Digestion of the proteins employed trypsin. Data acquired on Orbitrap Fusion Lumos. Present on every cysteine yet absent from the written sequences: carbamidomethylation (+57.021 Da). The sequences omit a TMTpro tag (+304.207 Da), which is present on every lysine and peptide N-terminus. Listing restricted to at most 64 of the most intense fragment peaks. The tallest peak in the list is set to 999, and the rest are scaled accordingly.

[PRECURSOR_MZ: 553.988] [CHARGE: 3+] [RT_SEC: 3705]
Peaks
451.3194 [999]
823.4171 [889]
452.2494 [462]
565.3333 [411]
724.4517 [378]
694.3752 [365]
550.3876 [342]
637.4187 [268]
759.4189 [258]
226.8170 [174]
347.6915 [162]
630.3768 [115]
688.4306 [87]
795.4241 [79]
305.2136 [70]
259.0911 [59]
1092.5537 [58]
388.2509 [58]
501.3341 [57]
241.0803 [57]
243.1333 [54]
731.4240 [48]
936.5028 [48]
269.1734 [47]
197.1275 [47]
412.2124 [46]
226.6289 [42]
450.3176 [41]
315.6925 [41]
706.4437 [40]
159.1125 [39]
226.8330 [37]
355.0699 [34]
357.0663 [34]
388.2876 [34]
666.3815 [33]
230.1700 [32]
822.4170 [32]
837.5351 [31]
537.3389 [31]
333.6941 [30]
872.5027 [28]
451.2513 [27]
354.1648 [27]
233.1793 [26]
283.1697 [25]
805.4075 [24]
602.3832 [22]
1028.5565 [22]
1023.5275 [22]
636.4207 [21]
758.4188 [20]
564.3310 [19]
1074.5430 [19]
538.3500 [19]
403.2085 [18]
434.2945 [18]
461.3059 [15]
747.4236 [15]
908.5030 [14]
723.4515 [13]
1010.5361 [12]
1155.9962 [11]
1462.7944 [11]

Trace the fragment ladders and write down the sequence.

The 3+ precursor at m/z 553.988 corresponds to a neutral mass of 1658.942 Da.

y series, C-terminal residue first, counted from water plus a proton (19.018):
y1 451.3194: +432.3016 = K(+304.21)
y2 550.3876: +99.0682 = V
y3 637.4187: +87.0311 = S
y4 724.4517: +87.0330 = S
y5 837.5351: +113.0834 = L/I
From the final y ion to the full peptide (MH+): 822.41 = a gap (residues unknown)

b fragments, read from the N-terminus, starting with one proton (1.007):
b1 452.2494: +451.2421 = M(+15.99) with the terminal +304.21
b2 565.3333: +113.0839 = L/I
b3 694.3752: +129.0419 = E
b4 823.4171: +129.0419 = E
b5 936.5028: +113.0857 = L/I
b6 1023.5275: +87.0247 = S
Final b -> MH+ less water: 618.41 = a gap (residues unknown)

The matching sequence is M[+15.9949]LEEISSVK, which has a calculated mass of 1658.941 Da. Caveat: nothing in these steps tells L from I.

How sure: 0.99
Ions assigned: 451.3194 y_1; 550.3876 y_2; 637.4187 y_3; 724.4517 y_4; 837.5351 y_5; 452.2494 b_1; 565.3333 b_2; 694.3752 b_3; 823.4171 b_4; 936.5028 b_5; 1023.5275 b_6; 434.2945 y_1-NH3; 706.4437 y_4-H2O; 501.3341 b_2-CH4SO; 630.3768 b_3-CH4SO; 759.4189 b_4-CH4SO; 805.4075 b_4-H2O; 872.5027 b_5-CH4SO; 1092.5537 b_7-H2O; 537.3389 a_2; 666.3815 a_3; 795.4241 a_4; 908.5030 a_5; 241.0803 int EE-H2O; 243.1333 int LE; 259.0911 int EE; 305.2136 cleaved tag